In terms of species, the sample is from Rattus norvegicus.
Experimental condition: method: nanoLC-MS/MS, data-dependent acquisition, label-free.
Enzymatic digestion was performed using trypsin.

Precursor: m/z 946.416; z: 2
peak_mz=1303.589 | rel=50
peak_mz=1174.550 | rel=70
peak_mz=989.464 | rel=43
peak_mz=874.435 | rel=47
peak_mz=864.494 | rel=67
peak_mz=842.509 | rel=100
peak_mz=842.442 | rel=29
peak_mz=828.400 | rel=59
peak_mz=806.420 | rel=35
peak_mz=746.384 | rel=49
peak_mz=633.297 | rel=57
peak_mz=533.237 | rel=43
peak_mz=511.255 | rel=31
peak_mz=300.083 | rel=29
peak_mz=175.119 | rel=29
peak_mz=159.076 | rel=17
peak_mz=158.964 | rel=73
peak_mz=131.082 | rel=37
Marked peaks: 1174.550 = y10; 633.297 = y5; 1303.589 = y11; 874.435 = y7; 989.464 = y8; 131.082 = a2; 175.119 = y1; 159.076 = b2
Best candidate: SADDSLEGQDLQSENQR - strong
Modified residues: none; Elemental formula: C73H118N24O35; Calculated monoisotopic mass: 1890.8191 Da; Intensity explained: 41%; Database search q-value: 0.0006; Protein match: Lipoprotein(a) like 2, pseudogene (Lpal2, D3ZVB6); Organism: Rattus norvegicus; Residues whose order the peaks leave open: S1-A2, D3-L6, G8-Q9, L11-Q12, S13-Q16